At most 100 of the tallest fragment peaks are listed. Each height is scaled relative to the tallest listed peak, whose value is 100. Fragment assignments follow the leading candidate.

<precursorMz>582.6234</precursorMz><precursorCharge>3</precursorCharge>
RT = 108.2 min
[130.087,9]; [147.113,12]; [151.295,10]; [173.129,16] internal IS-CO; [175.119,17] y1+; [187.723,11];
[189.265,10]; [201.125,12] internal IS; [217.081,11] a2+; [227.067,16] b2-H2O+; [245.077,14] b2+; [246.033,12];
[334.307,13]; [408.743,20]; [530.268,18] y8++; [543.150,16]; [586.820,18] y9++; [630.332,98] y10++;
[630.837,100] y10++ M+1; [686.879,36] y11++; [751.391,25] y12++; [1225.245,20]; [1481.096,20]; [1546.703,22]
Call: EDEISLEDLIERER (prob. 90%)
Chemical formula: C72H120N20O30
Monoisotopic mass: 1744.8479 Da
Matched intensity: 69%
Bond coverage: 6 of 13
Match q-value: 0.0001
Source protein: Zinc finger CCCH domain-containing protein 15 (Zc3h15, Q3TIV5)
Organism: Mus musculus
Residues the ladder does not order: E1-D2, E7-E13

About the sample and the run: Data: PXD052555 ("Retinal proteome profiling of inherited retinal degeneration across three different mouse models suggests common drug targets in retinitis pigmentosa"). The sample was taken from Mus musculus. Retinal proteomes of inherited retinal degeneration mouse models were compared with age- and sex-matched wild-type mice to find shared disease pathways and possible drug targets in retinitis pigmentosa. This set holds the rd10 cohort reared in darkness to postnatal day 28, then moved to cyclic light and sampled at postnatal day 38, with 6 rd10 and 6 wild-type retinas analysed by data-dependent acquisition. Recorded for this sample: material: retina; genotype: Pde6b rd10 homozygous; health: retinitis pigmentosa model; time: postnatal day 38; setting: dark rearing to postnatal day 28, then cyclic light rearing for 9 days; sex: female. Digestion was done with trypsin. Fragmentation: HCD; instrument: Q Exactive.